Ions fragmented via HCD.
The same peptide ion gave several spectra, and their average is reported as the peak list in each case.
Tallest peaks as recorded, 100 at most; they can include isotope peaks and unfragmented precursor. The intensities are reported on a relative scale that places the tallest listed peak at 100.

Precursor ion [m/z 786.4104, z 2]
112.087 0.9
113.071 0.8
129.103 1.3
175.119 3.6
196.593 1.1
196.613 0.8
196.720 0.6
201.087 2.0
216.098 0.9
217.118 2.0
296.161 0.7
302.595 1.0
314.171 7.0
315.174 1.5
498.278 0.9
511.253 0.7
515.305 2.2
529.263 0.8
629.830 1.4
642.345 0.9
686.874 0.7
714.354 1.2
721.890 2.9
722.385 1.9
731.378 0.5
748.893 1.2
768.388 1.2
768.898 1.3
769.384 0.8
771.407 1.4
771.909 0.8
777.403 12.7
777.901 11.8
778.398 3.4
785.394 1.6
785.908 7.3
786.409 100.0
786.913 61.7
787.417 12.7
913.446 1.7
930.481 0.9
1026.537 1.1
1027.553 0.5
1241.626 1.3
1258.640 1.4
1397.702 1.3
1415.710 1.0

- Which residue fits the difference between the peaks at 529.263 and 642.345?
  The observed gap, 113.082, agrees with the residue mass of leucine or isoleucine (L/I), 113.084.

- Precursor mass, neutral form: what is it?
  1570.806 Da, which is the difference m/z − 1.00728 multiplied by 2.

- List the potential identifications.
  1. EAISQLQASESPRR 99%

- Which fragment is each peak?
  * 112.087 = Imm-R-NH3
* 175.119 = y1
* 201.087 = b2
* 216.098 = int SQ
* 296.161 = b3-H2O
* 314.171 = b3
* 315.174 = b3 iso1
* 498.278 = y4-NH3
* 511.253 = b5-H2O
* 515.305 = y4
* 529.263 = b5
* 629.830 = y11^2
* 642.345 = b6
* 714.354 = y6-NH3
* 721.890 = y13^2
* 722.385 = y13^2 iso1
* 731.378 = y6
* 777.403 = p-H2O^2
* 777.901 = p-H2O^2 iso1
* 778.398 = p-H2O^2 iso2
* 786.409 = p^2
* 786.913 = p^2 iso1
* 787.417 = p^2 iso2
* 913.446 = y8-NH3
* 930.481 = y8
* 1026.537 = y9-NH3
* 1027.553 = y9-NH3 iso1
* 1258.640 = y11
* 1397.702 = b13